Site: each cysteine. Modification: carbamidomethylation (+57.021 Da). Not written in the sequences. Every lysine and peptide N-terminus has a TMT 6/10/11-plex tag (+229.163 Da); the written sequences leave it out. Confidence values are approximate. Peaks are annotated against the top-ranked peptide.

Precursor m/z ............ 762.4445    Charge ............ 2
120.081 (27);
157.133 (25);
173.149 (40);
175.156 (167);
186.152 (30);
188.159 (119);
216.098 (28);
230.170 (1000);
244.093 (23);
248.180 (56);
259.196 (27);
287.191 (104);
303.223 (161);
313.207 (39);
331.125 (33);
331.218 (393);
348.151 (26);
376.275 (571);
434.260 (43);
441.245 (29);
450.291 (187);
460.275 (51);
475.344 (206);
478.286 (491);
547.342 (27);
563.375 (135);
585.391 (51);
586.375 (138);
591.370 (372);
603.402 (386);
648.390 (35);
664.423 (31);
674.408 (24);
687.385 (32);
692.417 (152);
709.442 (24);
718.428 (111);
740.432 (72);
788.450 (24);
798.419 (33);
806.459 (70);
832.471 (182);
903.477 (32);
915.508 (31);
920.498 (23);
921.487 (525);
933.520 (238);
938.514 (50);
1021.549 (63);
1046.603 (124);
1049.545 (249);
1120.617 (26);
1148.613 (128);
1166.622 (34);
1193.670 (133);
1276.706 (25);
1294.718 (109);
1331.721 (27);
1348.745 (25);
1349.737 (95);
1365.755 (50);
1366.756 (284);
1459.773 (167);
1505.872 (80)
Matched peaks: y1 +K (376.275), y2 +V (475.344), y3 +Q (603.402), y4 +D (718.428), y5 +N (832.471), y6 +T (933.520), y7 +L (1046.603), y8 +F (1193.670), b1 +T (331.218), b2 +F (478.286), b3 +L (591.370), b4 +T (692.417), b5 +N (806.459), b6 +D (921.487), b7 +Q (1049.545), b8 +V (1148.613), y3-H2O (585.391), y3-NH3 (586.375), y6-H2O (915.508), b2-H2O (460.275), b4-H2O (674.408), b5-H2O (788.450), b6-H2O (903.477), a1 (303.223), a2 (450.291), a3 (563.375), a4 (664.423), a7 (1021.549), a8 (1120.617), internal-TN (216.098), internal-DQ (244.093), internal-TND (331.125), imm. F (120.081), intact tag (230.170)
Match: TFLTNDQVK [0.99]
Mass error: -1.1 ppm | Bond coverage: 8 of 8 | From protein: E3 SUMO-protein ligase RanBP2 (Ranbp2, Q9ERU9) | Position in protein: 2019-2027 | Species: Mus musculus | Precursor neutral mass: 1522.874 Da | Residues whose order the peaks leave open: none

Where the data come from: Species of origin: Mus musculus. The sample: strain: C57BL/6J; genotype: wild type. The protease here was trypsin. MS used: Orbitrap Fusion Lumos.